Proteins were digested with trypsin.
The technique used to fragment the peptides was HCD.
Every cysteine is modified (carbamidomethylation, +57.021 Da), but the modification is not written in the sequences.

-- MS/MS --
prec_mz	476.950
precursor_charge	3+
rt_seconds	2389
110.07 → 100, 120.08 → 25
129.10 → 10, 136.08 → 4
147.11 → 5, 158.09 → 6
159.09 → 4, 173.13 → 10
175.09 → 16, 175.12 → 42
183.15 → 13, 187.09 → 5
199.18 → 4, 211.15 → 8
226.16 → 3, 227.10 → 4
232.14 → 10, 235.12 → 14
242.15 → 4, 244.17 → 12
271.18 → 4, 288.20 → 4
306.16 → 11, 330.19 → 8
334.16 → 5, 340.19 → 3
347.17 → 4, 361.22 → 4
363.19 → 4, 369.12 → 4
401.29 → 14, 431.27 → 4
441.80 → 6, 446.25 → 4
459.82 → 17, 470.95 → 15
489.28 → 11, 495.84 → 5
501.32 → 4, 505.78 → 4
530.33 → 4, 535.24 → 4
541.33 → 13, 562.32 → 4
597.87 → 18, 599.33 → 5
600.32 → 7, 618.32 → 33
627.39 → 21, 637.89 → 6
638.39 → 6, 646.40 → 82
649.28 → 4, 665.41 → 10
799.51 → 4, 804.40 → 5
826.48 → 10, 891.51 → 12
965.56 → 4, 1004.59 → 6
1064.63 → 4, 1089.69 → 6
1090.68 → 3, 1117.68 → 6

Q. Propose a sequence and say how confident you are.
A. HPLVRAQPELLR 90%

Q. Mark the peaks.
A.
175.12 y1
288.20 y2
401.29 y3
530.33 y4
627.39 y5
826.48 y7
541.33 y9^2+
361.22 y9^3+
597.87 y10^2+
646.40 y11^2+
431.27 y11^3+
235.12 b2
158.09 y1-NH3
271.18 y2-NH3
965.56 y8-NH3
1064.63 y9-NH3
637.89 y11-NH3^2+
330.19 b3-H2O
505.78 b9-H2O^2+
562.32 b10-H2O^2+
470.95 precursor-H2O^3+
183.15 internal PL-CO
211.15 internal PL
227.10 internal PE
340.19 internal PEL
665.41 internal PLVRAQ
110.07 imm. H
638.39 y11-NH3^2+ isotope